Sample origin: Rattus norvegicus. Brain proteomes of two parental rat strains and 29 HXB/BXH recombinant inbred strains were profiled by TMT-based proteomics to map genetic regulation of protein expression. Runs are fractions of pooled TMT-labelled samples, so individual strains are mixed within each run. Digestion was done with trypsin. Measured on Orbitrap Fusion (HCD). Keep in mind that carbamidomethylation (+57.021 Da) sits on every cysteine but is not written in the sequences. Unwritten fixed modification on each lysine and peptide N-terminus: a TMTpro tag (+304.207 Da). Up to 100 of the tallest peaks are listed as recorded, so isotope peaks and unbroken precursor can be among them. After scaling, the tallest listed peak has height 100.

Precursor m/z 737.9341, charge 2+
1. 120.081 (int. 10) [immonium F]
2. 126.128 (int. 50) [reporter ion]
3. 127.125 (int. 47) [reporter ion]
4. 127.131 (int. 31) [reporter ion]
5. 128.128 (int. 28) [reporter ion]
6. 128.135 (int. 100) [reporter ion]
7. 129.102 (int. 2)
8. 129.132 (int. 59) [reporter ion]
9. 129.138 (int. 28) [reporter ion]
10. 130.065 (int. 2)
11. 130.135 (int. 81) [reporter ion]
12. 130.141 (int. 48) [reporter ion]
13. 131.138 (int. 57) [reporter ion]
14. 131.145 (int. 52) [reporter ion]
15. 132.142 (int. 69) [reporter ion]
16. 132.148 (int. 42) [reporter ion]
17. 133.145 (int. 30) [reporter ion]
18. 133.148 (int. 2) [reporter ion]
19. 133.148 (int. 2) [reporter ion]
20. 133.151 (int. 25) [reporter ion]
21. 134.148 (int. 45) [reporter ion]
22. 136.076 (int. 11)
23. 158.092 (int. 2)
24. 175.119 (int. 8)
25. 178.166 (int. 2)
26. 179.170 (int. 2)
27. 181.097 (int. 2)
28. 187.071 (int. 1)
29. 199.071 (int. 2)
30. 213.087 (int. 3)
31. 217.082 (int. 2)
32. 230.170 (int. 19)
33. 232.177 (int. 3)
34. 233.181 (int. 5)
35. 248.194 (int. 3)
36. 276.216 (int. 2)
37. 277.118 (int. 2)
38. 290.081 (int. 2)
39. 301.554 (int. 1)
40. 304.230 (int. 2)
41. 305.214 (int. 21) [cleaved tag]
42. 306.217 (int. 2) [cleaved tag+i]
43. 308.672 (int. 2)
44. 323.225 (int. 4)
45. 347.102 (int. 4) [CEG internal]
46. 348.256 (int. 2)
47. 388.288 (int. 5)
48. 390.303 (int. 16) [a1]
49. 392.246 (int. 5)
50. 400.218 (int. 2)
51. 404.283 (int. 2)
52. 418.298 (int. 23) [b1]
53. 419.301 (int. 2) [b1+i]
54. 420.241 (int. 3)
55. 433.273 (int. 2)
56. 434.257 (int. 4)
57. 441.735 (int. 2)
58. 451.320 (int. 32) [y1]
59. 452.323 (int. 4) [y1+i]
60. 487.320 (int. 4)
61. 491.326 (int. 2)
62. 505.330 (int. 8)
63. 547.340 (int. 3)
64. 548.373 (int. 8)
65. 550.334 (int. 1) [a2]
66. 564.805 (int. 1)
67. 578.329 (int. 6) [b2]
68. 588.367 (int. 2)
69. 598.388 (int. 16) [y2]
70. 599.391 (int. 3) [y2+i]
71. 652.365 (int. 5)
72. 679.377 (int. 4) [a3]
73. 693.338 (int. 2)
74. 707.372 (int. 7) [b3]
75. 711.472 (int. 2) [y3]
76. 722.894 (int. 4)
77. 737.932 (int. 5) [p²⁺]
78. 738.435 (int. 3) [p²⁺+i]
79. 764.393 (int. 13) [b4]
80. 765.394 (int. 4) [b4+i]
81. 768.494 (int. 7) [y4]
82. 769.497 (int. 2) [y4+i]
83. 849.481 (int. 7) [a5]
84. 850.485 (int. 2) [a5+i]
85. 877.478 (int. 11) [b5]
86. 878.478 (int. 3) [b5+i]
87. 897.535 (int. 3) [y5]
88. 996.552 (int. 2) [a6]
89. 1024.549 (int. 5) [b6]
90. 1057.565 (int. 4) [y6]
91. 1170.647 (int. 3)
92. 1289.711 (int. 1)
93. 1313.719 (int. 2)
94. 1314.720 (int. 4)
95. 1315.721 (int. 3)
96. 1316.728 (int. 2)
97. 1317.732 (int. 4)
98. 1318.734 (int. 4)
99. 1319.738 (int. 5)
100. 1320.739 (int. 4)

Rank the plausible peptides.
LCEGIFK (99%)

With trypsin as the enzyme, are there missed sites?
No, none.